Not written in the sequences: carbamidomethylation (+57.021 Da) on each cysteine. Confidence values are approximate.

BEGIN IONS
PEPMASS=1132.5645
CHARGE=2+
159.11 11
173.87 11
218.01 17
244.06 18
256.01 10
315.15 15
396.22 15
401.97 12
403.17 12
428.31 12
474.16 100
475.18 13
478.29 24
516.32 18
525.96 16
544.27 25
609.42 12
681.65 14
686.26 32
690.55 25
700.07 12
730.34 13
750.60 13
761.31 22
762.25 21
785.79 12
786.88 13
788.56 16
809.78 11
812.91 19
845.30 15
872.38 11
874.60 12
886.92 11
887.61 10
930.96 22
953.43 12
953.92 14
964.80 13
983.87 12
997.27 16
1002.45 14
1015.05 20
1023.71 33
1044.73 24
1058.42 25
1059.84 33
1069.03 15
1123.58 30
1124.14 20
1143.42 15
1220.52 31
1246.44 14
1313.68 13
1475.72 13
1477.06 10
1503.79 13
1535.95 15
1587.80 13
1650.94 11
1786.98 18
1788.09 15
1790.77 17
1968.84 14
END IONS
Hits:
  SRDDPN(deam)GKFSDGLIAPDFLAK | 0.95
Intensity explained: 45%; Bonds covered: 12 of 20; Order taken from the database: S1-R2, P5-N6, G7-F9, S10-D11, G12-L13, P16-D17, F18-L19
Annotated peaks: 218.01: y2, 244.06: b2, 474.16: b4, 475.18: b4 iso1, 478.29: y4, 686.26: b6, 690.55: y6, 761.31: y7, 874.60: y8, 953.43: y18^2, 1023.71: b19^2, 1044.73: y10, 1059.84: b20^2, 1123.58: prec-18^2, 1220.52: b11, 1246.44: y12, 1475.72: a14, 1503.79: b14, 1786.98: b17, 1788.09: b17 iso1, 1790.77: y17

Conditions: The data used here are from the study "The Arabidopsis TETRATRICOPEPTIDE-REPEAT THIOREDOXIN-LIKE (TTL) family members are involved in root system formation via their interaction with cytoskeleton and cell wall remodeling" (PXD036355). Organism(s): Arabidopsis thaliana. Experimental condition: material: seedlings (2-week-old); extract: anti-GFP immunoprecipitate. The protease here was trypsin. MS instrument: Orbitrap Fusion. Fragment m/z values are accurate only to about 0.5.